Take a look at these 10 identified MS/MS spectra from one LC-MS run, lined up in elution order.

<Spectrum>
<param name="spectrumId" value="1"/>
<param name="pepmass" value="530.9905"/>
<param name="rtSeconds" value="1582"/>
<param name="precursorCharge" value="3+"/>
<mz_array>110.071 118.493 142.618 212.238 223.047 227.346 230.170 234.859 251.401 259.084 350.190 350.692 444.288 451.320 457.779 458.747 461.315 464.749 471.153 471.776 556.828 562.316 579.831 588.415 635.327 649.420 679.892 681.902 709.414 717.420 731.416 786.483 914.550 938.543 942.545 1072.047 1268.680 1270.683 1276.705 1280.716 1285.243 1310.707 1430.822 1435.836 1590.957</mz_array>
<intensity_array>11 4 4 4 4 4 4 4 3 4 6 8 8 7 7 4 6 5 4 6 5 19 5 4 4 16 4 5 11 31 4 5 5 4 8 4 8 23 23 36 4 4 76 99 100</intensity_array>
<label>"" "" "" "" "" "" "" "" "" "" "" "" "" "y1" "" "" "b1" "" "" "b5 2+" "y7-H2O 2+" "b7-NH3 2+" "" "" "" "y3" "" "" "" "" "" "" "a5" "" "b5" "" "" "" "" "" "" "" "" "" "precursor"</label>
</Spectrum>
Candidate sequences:
1. (tmtpro)-RPQQQPTK(tmtpro) [0.85]
Modifications: a TMTpro tag on the N-terminus and a TMTpro tag on K8; Share of listed intensity explained: 28%; Stretches of unproven order: P2-Q5, P6-T7

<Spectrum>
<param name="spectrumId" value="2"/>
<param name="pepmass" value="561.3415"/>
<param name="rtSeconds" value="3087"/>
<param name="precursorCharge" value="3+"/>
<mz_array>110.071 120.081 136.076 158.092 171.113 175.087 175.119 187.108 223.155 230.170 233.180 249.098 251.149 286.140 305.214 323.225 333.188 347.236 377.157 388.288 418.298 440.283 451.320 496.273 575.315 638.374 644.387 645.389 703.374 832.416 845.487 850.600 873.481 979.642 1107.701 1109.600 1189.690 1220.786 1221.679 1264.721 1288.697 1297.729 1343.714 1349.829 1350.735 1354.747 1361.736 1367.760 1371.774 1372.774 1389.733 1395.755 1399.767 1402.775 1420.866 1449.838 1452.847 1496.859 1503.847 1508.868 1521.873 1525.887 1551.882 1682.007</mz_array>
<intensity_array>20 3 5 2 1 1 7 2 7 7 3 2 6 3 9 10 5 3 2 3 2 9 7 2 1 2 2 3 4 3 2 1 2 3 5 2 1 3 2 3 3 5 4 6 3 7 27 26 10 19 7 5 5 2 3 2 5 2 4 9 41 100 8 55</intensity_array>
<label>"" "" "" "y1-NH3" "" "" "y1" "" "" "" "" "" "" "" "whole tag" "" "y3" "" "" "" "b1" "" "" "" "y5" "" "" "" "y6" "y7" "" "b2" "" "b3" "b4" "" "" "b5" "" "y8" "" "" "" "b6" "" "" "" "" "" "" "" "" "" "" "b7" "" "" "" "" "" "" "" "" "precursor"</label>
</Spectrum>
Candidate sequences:
1. (tmtpro)-LK(tmtpro)EQLEASR [0.90]
Modifications: a TMTpro tag on the N-terminus and a TMTpro tag on K2; Share of listed intensity explained: 22%; Stretches of unproven order: none

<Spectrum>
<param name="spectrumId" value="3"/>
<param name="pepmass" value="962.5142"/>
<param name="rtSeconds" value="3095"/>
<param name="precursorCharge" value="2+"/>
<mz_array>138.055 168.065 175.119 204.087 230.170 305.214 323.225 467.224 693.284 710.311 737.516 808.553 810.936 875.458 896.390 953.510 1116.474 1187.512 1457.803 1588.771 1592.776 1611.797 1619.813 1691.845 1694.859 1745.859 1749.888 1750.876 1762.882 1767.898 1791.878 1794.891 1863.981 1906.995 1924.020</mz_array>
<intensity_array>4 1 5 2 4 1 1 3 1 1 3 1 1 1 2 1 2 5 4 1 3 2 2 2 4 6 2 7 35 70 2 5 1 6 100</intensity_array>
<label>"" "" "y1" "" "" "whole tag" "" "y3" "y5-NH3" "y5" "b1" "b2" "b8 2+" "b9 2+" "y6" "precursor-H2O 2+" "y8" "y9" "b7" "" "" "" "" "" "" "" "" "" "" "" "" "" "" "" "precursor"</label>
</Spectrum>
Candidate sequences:
1. (tmtpro)-K(tmtpro)AGYWNEYER [0.90]
Modifications: a TMTpro tag on the N-terminus and a TMTpro tag on K1; Share of listed intensity explained: 45%; Stretches of unproven order: G3-Y4, N6-E7

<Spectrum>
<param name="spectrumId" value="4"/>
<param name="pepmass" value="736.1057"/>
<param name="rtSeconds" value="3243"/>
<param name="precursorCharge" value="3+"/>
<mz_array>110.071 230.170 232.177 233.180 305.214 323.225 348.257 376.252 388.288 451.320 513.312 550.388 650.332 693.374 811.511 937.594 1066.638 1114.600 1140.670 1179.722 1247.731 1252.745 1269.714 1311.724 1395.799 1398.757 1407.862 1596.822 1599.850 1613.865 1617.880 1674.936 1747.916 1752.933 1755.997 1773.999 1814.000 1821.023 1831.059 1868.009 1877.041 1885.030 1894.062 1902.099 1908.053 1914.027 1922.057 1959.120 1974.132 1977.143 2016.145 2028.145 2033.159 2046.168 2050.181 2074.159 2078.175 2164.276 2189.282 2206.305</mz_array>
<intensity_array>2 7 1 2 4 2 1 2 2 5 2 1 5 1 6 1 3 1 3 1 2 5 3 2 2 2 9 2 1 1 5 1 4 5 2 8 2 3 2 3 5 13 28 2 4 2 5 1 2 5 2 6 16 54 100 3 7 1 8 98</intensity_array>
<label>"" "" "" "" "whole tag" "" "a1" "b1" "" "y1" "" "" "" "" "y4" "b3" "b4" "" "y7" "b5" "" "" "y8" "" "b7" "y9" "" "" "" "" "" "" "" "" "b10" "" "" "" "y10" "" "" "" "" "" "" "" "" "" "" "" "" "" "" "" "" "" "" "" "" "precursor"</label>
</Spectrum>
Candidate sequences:
1. (tmtpro)-AK(tmtpro)EELSEGFRK(tmtpro) [0.90]
Modifications: a TMTpro tag on the N-terminus, a TMTpro tag on K2 and a TMTpro tag on K11; Share of listed intensity explained: 28%; Stretches of unproven order: S6-E7, G8-R10

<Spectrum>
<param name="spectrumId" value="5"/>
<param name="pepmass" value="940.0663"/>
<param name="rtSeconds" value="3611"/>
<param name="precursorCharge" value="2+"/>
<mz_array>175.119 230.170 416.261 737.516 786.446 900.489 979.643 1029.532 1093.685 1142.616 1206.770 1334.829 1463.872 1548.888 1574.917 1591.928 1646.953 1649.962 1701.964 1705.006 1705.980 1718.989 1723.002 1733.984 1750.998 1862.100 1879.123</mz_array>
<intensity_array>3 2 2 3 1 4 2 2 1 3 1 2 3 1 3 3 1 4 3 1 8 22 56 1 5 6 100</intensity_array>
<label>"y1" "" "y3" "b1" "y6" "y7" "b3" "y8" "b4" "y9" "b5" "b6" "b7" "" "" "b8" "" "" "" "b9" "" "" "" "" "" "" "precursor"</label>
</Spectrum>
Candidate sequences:
1. (tmtpro)-K(tmtpro)IENLQEQLR [0.90]
Modifications: a TMTpro tag on the N-terminus and a TMTpro tag on K1; Share of listed intensity explained: 53%; Stretches of unproven order: none

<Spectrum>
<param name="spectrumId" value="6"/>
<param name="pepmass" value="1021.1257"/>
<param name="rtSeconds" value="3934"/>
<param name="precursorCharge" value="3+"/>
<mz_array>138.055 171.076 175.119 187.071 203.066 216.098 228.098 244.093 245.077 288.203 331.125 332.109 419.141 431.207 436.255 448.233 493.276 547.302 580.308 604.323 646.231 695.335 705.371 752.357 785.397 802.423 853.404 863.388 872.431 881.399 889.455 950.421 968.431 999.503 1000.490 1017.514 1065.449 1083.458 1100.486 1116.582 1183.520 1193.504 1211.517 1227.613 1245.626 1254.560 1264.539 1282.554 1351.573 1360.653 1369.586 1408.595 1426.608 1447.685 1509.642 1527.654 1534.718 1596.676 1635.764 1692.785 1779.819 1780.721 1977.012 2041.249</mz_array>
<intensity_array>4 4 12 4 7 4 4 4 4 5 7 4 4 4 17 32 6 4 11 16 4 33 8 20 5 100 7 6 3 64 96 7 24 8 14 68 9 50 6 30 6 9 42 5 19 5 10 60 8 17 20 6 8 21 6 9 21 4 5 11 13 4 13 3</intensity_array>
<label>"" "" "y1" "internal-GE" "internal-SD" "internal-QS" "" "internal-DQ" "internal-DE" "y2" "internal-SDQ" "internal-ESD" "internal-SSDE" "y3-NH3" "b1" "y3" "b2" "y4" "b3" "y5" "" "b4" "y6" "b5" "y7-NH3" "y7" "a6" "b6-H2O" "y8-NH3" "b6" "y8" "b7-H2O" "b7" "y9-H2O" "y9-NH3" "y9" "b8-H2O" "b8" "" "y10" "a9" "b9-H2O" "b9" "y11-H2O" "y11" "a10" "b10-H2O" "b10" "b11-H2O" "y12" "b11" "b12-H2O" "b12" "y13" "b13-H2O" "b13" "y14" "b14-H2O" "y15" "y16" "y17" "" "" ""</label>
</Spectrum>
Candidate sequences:
1. (tmtpro)-MGSDGESDQASGTSSDEVQSPTGVC(cam)LR [0.99]
Modifications: a TMTpro tag on the N-terminus and carbamidomethylation on C25; Share of listed intensity explained: 96%; Stretches of unproven order: none

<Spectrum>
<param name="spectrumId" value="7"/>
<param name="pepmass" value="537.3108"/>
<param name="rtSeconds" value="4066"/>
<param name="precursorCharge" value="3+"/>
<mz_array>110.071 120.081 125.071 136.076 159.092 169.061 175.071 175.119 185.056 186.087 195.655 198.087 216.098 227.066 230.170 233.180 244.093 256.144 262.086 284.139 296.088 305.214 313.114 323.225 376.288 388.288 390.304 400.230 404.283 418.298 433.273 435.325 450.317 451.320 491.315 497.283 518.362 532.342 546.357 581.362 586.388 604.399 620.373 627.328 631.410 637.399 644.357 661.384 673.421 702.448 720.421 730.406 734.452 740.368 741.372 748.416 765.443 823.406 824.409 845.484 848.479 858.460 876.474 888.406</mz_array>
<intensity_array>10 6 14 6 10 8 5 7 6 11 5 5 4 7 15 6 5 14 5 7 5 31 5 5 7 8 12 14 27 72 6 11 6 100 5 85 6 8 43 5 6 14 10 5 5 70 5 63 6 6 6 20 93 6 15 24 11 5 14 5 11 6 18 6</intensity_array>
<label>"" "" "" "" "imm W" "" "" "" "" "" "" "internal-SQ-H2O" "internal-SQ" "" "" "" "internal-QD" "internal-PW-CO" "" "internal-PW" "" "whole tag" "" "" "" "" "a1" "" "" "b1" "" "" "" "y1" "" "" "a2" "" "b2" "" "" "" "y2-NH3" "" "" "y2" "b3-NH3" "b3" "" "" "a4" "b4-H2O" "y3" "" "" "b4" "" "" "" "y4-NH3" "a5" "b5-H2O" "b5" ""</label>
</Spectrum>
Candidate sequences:
1. (tmtpro)-LQDSQPWK(tmtpro) [0.99]
Modifications: a TMTpro tag on the N-terminus and a TMTpro tag on K8; Share of listed intensity explained: 61%; Stretches of unproven order: none

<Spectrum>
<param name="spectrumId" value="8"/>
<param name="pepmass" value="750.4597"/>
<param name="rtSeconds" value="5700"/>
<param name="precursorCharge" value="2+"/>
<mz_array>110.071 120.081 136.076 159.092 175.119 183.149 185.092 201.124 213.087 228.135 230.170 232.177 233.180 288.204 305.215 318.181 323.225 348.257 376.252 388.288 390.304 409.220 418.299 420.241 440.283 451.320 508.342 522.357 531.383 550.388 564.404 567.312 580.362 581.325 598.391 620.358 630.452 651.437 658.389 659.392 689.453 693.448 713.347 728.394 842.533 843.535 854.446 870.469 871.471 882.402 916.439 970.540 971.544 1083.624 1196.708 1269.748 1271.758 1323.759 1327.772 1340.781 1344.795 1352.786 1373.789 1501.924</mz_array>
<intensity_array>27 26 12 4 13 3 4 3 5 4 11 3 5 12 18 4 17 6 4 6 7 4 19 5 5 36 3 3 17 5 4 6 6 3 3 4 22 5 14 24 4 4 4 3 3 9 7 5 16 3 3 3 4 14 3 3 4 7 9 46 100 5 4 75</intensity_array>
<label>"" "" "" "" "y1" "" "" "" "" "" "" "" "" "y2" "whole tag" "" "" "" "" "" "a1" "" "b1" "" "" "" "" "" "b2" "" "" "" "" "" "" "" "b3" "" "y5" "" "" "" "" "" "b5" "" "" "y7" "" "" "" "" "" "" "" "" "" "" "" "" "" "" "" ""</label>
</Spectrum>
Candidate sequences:
1. (tmtpro)-LLVPDIQEIR [0.99]
Modifications: a TMTpro tag on the N-terminus; Share of listed intensity explained: 18%; Stretches of unproven order: P4-D5, I6-E8

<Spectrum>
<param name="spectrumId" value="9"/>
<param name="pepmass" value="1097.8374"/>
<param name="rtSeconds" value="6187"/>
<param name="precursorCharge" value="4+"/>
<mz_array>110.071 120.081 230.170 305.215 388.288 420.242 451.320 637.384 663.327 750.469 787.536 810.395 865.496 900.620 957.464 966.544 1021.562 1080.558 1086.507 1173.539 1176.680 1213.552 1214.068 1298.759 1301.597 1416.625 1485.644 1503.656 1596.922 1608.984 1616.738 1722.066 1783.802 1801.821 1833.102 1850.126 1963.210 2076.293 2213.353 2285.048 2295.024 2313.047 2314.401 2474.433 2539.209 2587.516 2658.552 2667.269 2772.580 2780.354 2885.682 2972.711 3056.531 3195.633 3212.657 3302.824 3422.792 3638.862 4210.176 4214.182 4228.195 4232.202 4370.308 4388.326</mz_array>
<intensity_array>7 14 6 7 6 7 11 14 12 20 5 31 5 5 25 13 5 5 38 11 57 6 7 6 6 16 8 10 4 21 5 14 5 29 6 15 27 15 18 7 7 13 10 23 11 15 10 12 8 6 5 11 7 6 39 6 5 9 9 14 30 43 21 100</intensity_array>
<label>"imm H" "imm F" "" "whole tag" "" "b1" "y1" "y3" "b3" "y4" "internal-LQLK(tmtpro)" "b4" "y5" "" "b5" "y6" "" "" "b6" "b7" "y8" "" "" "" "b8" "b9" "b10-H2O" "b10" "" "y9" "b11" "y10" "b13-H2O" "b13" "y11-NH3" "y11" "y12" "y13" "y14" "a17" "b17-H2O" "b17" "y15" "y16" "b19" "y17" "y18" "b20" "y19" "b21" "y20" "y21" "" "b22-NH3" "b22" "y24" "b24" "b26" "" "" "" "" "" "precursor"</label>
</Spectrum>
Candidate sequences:
1. (tmtpro)-DENFFESQDSINALC(cam)THLLQLK(tmtpro)PITDLGEK(tmtpro) [0.99]
Modifications: a TMTpro tag on the N-terminus, carbamidomethylation on C15, a TMTpro tag on K22 and a TMTpro tag on K30; Share of listed intensity explained: 82%; Stretches of unproven order: E2-N3, P23-I24, G28-E29

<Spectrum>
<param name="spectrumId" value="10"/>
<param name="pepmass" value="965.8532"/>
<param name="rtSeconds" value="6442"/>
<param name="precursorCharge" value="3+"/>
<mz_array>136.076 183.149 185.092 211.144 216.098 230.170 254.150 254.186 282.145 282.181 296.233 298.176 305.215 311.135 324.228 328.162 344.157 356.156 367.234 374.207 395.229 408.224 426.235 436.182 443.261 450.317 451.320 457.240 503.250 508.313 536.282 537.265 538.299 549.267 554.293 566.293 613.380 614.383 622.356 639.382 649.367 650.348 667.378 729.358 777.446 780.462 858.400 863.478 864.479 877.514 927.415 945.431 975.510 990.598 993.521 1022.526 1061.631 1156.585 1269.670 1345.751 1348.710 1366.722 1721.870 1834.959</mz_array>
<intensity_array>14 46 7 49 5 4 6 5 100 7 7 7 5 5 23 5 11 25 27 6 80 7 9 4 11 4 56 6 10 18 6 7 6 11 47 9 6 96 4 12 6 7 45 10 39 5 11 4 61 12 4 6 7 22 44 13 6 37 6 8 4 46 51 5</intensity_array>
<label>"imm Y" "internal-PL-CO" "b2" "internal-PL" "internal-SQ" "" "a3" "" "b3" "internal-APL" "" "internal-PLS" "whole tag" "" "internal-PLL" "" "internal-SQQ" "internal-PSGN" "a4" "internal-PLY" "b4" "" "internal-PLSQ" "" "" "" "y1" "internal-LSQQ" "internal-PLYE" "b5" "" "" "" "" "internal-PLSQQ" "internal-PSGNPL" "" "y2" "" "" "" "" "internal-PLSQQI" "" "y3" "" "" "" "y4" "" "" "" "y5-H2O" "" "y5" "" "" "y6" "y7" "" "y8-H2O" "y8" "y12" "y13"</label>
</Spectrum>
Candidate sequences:
1. (ac)-AAPLLPLSQQIPSGNPLYESYYK(tmtpro) [0.99]
Modifications: acetylation on the N-terminus and a TMTpro tag on K23; Share of listed intensity explained: 82%; Stretches of unproven order: A1-A2, P6-Q10, P12-N15

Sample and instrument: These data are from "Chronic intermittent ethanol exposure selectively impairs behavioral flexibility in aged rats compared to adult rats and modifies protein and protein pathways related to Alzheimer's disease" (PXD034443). Sample origin: Rattus norvegicus. Conditions of this sample: material: hippocampus; time: young adult (8 weeks old at start); tmt mix: ethanol gavage and water gavage rats; fraction: 7. The proteins were cleaved with trypsin. Mass spectrometer used: Q Exactive HF.